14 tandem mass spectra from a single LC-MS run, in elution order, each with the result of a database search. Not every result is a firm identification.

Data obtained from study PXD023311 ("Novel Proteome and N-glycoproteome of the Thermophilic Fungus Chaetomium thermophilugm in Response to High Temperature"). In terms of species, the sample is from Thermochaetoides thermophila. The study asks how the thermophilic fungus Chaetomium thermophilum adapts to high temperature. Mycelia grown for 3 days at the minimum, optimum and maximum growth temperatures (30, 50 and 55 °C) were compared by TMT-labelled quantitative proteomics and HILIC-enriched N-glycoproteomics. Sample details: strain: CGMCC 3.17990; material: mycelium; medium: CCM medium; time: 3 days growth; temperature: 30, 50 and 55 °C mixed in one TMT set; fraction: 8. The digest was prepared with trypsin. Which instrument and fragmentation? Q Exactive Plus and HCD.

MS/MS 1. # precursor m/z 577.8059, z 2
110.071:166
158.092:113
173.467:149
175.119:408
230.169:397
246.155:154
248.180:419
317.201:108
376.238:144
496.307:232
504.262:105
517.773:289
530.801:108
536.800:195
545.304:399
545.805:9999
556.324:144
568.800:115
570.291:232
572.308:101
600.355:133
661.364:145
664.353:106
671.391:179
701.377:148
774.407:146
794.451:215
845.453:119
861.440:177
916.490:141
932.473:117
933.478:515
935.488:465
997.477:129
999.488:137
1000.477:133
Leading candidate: [+229.1629]-SSM[+15.9949]IASSAR (prob. 90%)
Error: +0.7 ppm
Explained intensity: 72%
Bonds covered: 4 of 8
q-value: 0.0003
Order not fixed by the main ion series: S2-I4, A5-S7
Fragment assignments:
158.092,y1-17
175.119,y1
230.169,tag ion
246.155,y2
317.201,b1
376.238,a2
545.805,precursor-64^2+
568.800,precursor-18^2+
600.355,b4-64
664.353,b4
671.391,b5-64
774.407,y8-64
845.453,b7-64
916.490,b8-64

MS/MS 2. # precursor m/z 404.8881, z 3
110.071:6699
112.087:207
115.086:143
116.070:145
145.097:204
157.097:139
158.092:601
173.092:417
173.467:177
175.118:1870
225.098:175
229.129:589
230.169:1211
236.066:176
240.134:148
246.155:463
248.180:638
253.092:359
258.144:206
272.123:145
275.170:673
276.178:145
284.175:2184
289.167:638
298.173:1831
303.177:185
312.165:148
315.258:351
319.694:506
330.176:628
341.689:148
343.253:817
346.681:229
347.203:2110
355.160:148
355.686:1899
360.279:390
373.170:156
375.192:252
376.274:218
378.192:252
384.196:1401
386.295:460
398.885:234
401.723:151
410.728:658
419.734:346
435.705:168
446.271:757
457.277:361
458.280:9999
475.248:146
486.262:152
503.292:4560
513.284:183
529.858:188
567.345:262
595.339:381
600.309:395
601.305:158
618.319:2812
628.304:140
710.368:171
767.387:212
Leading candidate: [+229.1629]-LDHDGVTAR (prob. 99%)
Error: -3.0 ppm
Explained intensity: 84%
Bonds covered: 8 of 8
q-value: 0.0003
Order not fixed by the main ion series: none
Fragment assignments:
110.071,Imm-H
112.087,Imm-R-17
145.097,internal-TA-28
157.097,internal-GV
158.092,y1-17
173.092,internal-TA
175.118,y1
225.098,internal-DH-28
229.129,y2-17
230.169,tag ion
240.134,internal-GVT-18
246.155,y2
253.092,internal-DH
258.144,internal-GVT
272.123,internal-DGV
289.167,b3-18^2+
298.173,b3^2+
315.258,a1
330.176,y3-17
343.253,b1
346.681,b4-18^2+
347.203,y3
355.686,b4^2+
373.170,internal-DGVT
375.192,b5-18^2+
378.192,y7^2+
384.196,b5^2+
398.885,precursor-18^3+
435.705,y8^2+
446.271,y4
458.280,b2
475.248,b7-18^2+
486.262,y5-17
503.292,y5
567.345,a3
595.339,b3
600.309,y6-18
618.319,y6
710.368,b4
767.387,b5

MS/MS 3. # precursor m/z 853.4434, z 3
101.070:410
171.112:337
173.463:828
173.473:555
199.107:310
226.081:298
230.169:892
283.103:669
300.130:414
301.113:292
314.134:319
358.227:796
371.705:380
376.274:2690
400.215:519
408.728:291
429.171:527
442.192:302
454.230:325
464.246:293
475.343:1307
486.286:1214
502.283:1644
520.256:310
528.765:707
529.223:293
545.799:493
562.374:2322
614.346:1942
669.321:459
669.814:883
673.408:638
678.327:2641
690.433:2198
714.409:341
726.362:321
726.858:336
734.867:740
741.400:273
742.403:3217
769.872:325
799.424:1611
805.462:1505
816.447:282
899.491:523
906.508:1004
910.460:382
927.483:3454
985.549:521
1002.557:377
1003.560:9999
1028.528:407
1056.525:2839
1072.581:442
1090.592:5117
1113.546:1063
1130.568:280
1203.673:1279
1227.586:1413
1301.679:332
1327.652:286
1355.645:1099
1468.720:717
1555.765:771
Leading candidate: [+229.1629]-QQQQGQEGNQLSPTDQSVK[+229.1629] (prob. 99%)
Error: -2.1 ppm
Explained intensity: 83%
Bonds covered: 18 of 18
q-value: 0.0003
Order not fixed by the main ion series: none
Fragment assignments:
101.070,Imm-Q
171.112,internal-PT-28
199.107,internal-PT
230.169,tag ion
283.103,internal-EGN-18
300.130,internal-GNQ
301.113,internal-EGN
314.134,internal-PTD
358.227,b1
376.274,y1
429.171,internal-QEGN
442.192,internal-PTDQ
475.343,y2
486.286,b2
502.283,y7^2+
529.223,internal-PTDQS
545.799,y8^2+
562.374,y3
614.346,b3
673.408,y4-17
690.433,y4
714.409,a4
742.403,b4
799.424,b5
805.462,y5
899.491,a6
906.508,y6
910.460,b6-17
927.483,b6
985.549,y7-18
1003.560,y7
1028.528,a7
1056.525,b7
1072.581,y8-18
1090.592,y8
1113.546,b8
1203.673,y9
1227.586,b9
1327.652,a10
1355.645,b10
1468.720,b11
1555.765,b12

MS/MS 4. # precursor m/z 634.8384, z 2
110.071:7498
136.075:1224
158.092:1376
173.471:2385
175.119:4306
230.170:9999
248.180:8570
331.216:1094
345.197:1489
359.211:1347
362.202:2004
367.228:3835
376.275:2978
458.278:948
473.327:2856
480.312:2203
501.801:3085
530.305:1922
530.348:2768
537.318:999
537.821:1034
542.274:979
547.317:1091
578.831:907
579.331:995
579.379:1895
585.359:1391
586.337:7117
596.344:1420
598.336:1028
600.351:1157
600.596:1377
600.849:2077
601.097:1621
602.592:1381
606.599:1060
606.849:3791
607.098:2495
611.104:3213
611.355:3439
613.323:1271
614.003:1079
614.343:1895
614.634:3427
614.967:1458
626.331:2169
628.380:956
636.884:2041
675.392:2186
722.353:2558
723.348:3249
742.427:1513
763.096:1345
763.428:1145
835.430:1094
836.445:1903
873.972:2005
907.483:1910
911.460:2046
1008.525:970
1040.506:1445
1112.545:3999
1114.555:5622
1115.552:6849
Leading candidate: [+229.1629]-EAYEIATSR (prob. 90%)
Error: +0.9 ppm
Explained intensity: 15%
Bonds covered: 4 of 8
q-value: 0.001
Order not fixed by the main ion series: A2-E4, A6-S8
Fragment assignments:
136.075,Imm-Y
158.092,y1-17
175.119,y1
230.170,tag ion
331.216,a1
359.211,b1
547.317,y5
722.353,b4
835.430,b5

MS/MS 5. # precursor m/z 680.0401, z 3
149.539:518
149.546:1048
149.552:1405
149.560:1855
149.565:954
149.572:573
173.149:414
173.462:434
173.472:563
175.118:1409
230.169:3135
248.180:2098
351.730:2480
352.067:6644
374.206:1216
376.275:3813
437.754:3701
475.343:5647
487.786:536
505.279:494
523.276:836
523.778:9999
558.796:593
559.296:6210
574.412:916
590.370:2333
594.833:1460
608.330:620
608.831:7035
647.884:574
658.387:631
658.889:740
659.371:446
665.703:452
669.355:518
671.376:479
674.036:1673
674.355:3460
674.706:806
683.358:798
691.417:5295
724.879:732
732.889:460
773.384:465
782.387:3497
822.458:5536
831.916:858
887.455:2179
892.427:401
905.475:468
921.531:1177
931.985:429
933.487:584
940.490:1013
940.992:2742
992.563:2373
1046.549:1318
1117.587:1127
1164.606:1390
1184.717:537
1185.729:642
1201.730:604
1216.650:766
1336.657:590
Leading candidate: [+229.1629]-K[+229.1629]DGDGDAVMTDVK[+229.1629] (prob. 99%)
Error: -1.8 ppm
Explained intensity: 65%
Bonds covered: 9 of 12
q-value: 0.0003
Order not fixed by the main ion series: K1-D2, G3-D4, G5-D6
Fragment assignments:
230.169,tag ion
351.730,b2^2+
376.275,y1
437.754,b4^2+
475.343,y2
523.778,b6^2+
559.296,b7^2+
590.370,y3
608.831,b8^2+
674.036,precursor-18^3+
674.355,b9^2+
691.417,y4
724.879,b10^2+
773.384,b11-18^2+
782.387,b11^2+
822.458,y5
831.916,b12^2+
921.531,y6
992.563,y7
1046.549,b6
1117.587,b7
1164.606,y9
1216.650,b8
1336.657,y11

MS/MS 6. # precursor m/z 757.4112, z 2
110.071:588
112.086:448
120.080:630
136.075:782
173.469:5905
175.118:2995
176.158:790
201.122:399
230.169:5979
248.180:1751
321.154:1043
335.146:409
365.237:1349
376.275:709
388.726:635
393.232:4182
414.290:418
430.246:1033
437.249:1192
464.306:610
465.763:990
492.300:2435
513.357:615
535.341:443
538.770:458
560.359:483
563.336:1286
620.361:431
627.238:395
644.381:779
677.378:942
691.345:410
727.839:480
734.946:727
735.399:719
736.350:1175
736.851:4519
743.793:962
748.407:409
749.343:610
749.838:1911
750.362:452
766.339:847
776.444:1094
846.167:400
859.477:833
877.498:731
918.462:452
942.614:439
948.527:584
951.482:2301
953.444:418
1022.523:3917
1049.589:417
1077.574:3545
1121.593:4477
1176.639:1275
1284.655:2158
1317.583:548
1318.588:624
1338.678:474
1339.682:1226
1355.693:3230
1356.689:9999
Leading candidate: [+229.1629]-YVAGGVTAEVYR (prob. 99%)
Error: -4.0 ppm
Explained intensity: 46%
Bonds covered: 11 of 11
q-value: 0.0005
Order not fixed by the main ion series: none
Fragment assignments:
112.086,Imm-R-17
136.075,Imm-Y
175.118,y1
230.169,tag ion
321.154,y2-17
365.237,a1
393.232,b1
437.249,y3
464.306,a2
492.300,b2
535.341,a3
563.336,b3
620.361,b4
677.378,b5
748.407,precursor-18^2+
776.444,b6
859.477,b7-18
877.498,b7
948.527,b8
951.482,y9
1022.523,y10
1077.574,b9
1121.593,y11
1176.639,b10

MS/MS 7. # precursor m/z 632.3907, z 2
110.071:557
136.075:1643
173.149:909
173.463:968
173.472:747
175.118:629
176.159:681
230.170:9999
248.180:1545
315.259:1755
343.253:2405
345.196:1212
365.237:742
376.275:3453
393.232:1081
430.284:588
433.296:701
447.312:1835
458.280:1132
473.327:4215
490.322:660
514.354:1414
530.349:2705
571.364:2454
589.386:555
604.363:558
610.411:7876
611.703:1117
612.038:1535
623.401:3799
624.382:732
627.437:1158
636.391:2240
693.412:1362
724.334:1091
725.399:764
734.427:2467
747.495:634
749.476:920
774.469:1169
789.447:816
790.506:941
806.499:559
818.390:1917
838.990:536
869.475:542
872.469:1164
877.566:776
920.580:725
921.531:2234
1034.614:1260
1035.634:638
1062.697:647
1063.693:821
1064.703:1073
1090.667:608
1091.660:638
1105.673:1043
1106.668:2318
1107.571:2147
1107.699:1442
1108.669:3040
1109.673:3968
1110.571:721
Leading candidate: [+229.1629]-IFNANVK[+229.1629] (prob. 99%)
Error: -6.6 ppm
Explained intensity: 23%
Bonds covered: 6 of 6
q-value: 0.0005
Order not fixed by the main ion series: none
Fragment assignments:
230.170,tag ion
315.259,a1
343.253,b1
376.275,y1
490.322,b2
589.386,y3
604.363,b3
774.469,y5
789.447,b5
921.531,y6

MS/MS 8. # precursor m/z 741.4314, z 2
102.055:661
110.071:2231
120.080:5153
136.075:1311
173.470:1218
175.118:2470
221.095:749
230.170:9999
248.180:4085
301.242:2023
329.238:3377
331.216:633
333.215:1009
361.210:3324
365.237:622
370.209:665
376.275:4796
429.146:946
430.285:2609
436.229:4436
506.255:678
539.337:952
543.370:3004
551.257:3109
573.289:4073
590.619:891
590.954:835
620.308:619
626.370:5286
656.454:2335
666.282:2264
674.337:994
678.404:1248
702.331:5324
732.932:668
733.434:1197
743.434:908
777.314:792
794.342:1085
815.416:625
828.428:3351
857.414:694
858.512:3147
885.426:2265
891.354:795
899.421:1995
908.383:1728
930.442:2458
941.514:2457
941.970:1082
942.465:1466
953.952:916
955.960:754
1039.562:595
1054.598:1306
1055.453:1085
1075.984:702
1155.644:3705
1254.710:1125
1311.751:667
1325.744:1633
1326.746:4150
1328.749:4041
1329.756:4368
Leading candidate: [+229.1629]-TINC[+57.0215]LGAFK[+229.1629] (prob. 45%); [+229.1629]-VPVERPM[+15.9949]PRR (prob. 10%)
Fragment assignments for the leading candidate:
120.080,Imm-F
230.170,tag ion
331.216,b1
376.275,y1
732.932,precursor-17^2+
941.514,b7-18

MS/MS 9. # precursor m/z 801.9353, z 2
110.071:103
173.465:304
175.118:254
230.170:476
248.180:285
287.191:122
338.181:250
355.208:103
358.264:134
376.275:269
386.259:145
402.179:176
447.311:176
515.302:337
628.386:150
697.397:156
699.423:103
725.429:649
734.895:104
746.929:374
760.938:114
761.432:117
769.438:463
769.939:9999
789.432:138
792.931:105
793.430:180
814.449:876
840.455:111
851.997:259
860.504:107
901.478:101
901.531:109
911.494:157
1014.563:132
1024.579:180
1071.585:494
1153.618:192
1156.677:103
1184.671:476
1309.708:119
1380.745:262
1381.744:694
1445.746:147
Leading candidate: [+229.1629]-GVELADSLGLPM[+15.9949]R (prob. 99%)
Error: -5.6 ppm
Explained intensity: 78%
Bonds covered: 11 of 12
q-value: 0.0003
Order not fixed by the main ion series: P11-M12
Fragment assignments:
175.118,y1
230.170,tag ion
287.191,b1
355.208,y3-64
358.264,a2
386.259,b2
402.179,y3-17
515.302,b3
628.386,b4
699.423,b5
725.429,y7-64
769.939,precursor-64^2+
789.432,y7
792.931,precursor-18^2+
793.430,precursor-17^2+
814.449,b6
840.455,y8-64
901.478,b7
911.494,y9-64
1014.563,b8
1024.579,y10-64
1071.585,b9
1153.618,y11-64
1156.677,a10
1184.671,b10

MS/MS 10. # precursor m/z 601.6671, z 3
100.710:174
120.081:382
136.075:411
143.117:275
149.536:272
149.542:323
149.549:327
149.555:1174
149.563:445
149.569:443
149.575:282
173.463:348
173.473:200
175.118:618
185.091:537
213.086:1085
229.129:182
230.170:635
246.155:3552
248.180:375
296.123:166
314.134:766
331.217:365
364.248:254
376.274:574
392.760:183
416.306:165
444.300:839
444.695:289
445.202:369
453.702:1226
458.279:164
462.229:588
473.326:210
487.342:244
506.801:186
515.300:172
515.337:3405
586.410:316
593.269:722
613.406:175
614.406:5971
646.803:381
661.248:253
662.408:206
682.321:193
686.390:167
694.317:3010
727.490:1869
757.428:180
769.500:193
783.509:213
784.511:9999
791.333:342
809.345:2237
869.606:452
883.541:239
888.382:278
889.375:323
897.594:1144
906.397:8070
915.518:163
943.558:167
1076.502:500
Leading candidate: [+229.1629]-TIAVLGIPDTMTDAR (prob. 99%)
Error: -0.9 ppm
Explained intensity: 84%
Bonds covered: 13 of 14
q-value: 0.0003
Order not fixed by the main ion series: T12-D13
Fragment assignments:
175.118,y1
185.091,internal-PD-28
213.086,internal-PD
229.129,y2-17
230.170,tag ion
246.155,y2
296.123,internal-PDT-18
314.134,internal-PDT
331.217,b1
416.306,a2
444.300,b2
444.695,y8-18^2+
445.202,y4-17
453.702,y8^2+
462.229,y4
487.342,a3
515.337,b3
586.410,a4
593.269,y5
614.406,b4
661.248,internal-PDTMTD
694.317,y6
727.490,b5
784.511,b6
791.333,y7-18
809.345,y7
869.606,a7
888.382,y8-18
889.375,y8-17
897.594,b7
906.397,y8
1076.502,y10

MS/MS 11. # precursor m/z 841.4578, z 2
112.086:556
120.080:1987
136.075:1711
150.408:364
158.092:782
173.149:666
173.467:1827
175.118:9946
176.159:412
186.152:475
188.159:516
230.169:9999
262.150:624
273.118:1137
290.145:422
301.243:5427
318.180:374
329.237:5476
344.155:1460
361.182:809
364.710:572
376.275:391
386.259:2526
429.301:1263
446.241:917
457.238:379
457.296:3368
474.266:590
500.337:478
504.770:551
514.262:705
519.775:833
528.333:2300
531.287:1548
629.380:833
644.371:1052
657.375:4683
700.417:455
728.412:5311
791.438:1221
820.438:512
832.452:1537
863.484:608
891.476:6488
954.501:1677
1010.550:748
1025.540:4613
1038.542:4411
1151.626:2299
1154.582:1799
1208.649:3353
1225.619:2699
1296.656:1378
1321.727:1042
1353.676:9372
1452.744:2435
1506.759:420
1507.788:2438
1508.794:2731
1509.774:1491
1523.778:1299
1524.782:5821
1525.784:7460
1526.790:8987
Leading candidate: [+229.1629]-VGAAEAYFLGIADR (prob. 99%)
Error: -1.6 ppm
Explained intensity: 76%
Bonds covered: 13 of 13
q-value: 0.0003
Order not fixed by the main ion series: none
Fragment assignments:
112.086,Imm-R-17
120.080,Imm-F
136.075,Imm-Y
158.092,y1-17
175.118,y1
230.169,tag ion
273.118,y2-17
290.145,y2
301.243,a1
318.180,internal-FLG
329.237,b1
344.155,y3-17
361.182,y3
386.259,b2
429.301,a3
457.238,y4-17
457.296,b3
474.266,y4
500.337,a4
514.262,y5-17
528.333,b4
531.287,y5
629.380,a5
644.371,y6
657.375,b5
700.417,a6
728.412,b6
791.438,y7
832.452,precursor-18^2+
863.484,a7
891.476,b7
954.501,y8
1010.550,a8
1025.540,y9
1038.542,b8
1151.626,b9
1154.582,y10
1208.649,b10
1225.619,y11
1296.656,y12
1321.727,b11
1353.676,y13
1507.788,b13
1508.794,b13 13C

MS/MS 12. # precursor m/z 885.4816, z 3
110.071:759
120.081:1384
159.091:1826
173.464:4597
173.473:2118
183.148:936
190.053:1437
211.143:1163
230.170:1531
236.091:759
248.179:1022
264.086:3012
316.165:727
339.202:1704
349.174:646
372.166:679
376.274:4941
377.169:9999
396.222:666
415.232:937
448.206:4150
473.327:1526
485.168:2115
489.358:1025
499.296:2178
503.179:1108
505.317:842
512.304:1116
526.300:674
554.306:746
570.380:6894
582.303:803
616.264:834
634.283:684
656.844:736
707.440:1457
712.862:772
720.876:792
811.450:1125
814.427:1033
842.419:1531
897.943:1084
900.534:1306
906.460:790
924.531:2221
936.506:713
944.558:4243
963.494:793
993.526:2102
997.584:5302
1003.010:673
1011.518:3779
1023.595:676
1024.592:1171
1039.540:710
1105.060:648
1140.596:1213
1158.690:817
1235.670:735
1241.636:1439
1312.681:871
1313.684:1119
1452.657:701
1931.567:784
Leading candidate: [+42.0106]-M[+15.9949]ETTLPLPFAVSVNVPPGLAGEK[+229.1629] (prob. 90%)
Error: -0.4 ppm
Explained intensity: 20%
Bonds covered: 5 of 22
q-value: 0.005
Order not fixed by the main ion series: E2-V15, P17-G21
Fragment assignments:
120.081,Imm-F
190.053,b1
230.170,tag ion
376.274,y1
499.296,y8^2+
503.179,b4-18
505.317,y2
616.264,b5-18
900.534,y7
997.584,y8

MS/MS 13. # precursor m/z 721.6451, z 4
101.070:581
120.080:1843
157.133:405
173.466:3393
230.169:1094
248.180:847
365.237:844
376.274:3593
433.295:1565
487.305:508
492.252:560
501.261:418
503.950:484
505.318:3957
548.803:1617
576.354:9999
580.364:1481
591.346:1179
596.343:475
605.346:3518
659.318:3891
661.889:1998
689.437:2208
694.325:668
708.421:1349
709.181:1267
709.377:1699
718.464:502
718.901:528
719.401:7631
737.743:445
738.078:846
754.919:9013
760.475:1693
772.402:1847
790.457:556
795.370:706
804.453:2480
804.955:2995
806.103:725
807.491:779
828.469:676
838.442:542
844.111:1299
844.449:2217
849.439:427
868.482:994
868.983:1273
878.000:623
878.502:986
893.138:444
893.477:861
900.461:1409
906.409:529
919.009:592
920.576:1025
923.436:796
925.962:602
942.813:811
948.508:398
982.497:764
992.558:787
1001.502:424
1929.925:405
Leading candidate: [+229.1629]-AEGGDIQTQVDAALDHLLVQFGK[+229.1629] (prob. 99%)
Error: -1.1 ppm
Explained intensity: 26%
Bonds covered: 13 of 22
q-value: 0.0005
Order not fixed by the main ion series: A1-D5, D11-H16
Fragment assignments:
101.070,Imm-Q
120.080,Imm-F
230.169,tag ion
376.274,y1
433.295,y2
580.364,y3
659.318,b5
708.421,y4
772.402,b6
790.457,y5-17
807.491,y5
828.469,y13^2+
878.000,y14^2+
878.502,y14^2+ 13C
900.461,b7
920.576,y6
925.962,b16^2+
982.497,b17^2+
992.558,y16^2+
1001.502,b8

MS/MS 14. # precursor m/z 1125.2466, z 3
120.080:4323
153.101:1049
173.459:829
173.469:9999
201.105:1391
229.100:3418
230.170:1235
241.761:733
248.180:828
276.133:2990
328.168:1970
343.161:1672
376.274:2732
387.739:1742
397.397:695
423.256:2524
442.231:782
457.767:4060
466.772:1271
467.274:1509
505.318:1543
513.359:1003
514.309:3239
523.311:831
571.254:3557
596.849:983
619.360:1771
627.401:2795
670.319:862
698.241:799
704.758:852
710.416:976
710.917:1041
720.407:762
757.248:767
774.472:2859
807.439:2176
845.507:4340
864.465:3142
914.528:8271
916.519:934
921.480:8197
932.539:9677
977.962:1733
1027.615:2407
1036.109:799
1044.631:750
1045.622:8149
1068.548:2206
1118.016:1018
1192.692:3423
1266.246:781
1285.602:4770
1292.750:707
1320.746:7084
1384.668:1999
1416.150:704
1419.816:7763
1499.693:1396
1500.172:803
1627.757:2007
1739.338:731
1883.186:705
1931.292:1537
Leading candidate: [+229.1629]-GILNFASIFQVPMVGADVC[+57.0215]GFGGSTNEK[+229.1629] (prob. 99%)
Error: -2.1 ppm
Explained intensity: 72%
Bonds covered: 21 of 27
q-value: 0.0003
Order not fixed by the main ion series: G1-L3, P12-V14, G15-A16, C19-G20
Fragment assignments:
120.080,Imm-F
201.105,internal-PM-28
229.100,internal-PM
230.170,tag ion
276.133,internal-FQ
328.168,internal-VPM
343.161,internal-VGAD
376.274,y1
505.318,y2
513.359,b3
571.254,internal-PMVGAD
619.360,y3
627.401,b4
720.407,y4
774.472,b5
807.439,y5
845.507,b6
864.465,y6
914.528,b7-18
921.480,y7
932.539,b7
977.962,y17^2+
1027.615,b8-18
1045.622,b8
1068.548,y8
1192.692,b9
1285.602,y10
1292.750,a10
1320.746,b10
1384.668,y11
1419.816,b11
1499.693,y12
1627.757,y14